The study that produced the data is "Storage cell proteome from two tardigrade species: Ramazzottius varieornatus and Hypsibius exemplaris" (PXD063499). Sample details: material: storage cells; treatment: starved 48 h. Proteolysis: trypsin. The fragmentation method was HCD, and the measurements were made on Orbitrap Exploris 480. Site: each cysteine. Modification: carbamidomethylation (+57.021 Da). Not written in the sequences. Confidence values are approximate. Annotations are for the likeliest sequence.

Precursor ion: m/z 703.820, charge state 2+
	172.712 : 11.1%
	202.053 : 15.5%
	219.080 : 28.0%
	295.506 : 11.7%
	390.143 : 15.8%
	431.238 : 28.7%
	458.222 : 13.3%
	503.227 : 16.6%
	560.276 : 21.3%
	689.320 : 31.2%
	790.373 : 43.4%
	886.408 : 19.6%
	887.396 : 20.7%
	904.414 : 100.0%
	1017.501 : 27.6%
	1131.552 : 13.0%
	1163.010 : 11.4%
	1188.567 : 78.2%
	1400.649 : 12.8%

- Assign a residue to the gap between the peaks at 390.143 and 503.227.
  Subtraction gives 113.084, which matches the residue mass of leucine or isoleucine (L/I) (113.084).

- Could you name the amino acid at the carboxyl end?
  Q = glutamine.

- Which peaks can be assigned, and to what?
  431.238 -> y4+ | 560.276 -> y5+ | 689.320 -> y6+ | 790.373 -> y7+ | 904.414 -> y8+ | 1017.501 -> y9+ | 1131.552 -> y10+ | 1188.567 -> y11+ | 219.080 -> b2+ | 390.143 -> b4+ | 503.227 -> b5+ | 886.408 -> y8-H2O+ | 887.396 -> y8-NH3+

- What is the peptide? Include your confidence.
  AM(ox)GNINTEEGRAQ (almost certain)

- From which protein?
  Uncharacterized protein (RvY_14284-1, A0A1D1VQT6, Ramazzottius varieornatus), residues 20 to 32.

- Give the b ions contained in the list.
  b2, b4 and b5.

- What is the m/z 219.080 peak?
  The annotation at m/z 219.080 is b2+, which stands for the first 2 residues (AM), charge 1+.